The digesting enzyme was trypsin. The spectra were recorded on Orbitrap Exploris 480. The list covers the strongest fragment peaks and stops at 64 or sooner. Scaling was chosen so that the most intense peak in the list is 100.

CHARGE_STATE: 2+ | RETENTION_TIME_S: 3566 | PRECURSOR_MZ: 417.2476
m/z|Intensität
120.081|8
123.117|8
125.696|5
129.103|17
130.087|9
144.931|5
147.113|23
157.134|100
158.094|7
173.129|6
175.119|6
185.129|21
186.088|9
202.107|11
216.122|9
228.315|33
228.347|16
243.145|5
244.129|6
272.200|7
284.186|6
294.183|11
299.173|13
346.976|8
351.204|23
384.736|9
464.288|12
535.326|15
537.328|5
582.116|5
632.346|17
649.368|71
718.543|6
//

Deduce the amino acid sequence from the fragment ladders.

Precursor at m/z 417.2476 and 2+, hence neutral mass 832.481 Da.

The y-ion series, read from the C-terminus, with a start of 19.018 (water plus a proton):
y1 147.113: +128.095 = K
y2 294.183: +147.070 = F
y3 351.204: +57.021 = G
y4 464.288: +113.084 = L/I
y5 535.326: +71.038 = A
y6 649.368: +114.042 = N
Remainder from the last y ion to MH+: 184.12 = a mass that would fit A + L/I

b series | from N-terminus | start H+ (1.007):
b2 185.129: +184.122 = a mass that would fit A + L/I
b3 299.173: +114.044 = N

These steps get as far as [184.122 Da]NALGFK, leaving the gaps open. L stands for leucine or isoleucine, which have the same mass.

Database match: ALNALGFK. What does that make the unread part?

184.122 = AL (calculated 184.121)
Total: 832.481 Da calculated, 832.481 Da from the precursor.

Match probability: 0.99
Fragment matches: 120.081 (Imm-F), 129.103 (y1-H2O), 130.087 (y1-NH3), 147.113 (y1), 157.134 (a2), 158.094 (NA-CO internal), 185.129 (b2), 186.088 (NA internal), 294.183 (y2), 299.173 (b3), 351.204 (y3), 464.288 (y4), 535.326 (y5), 632.346 (y6-NH3), 649.368 (y6)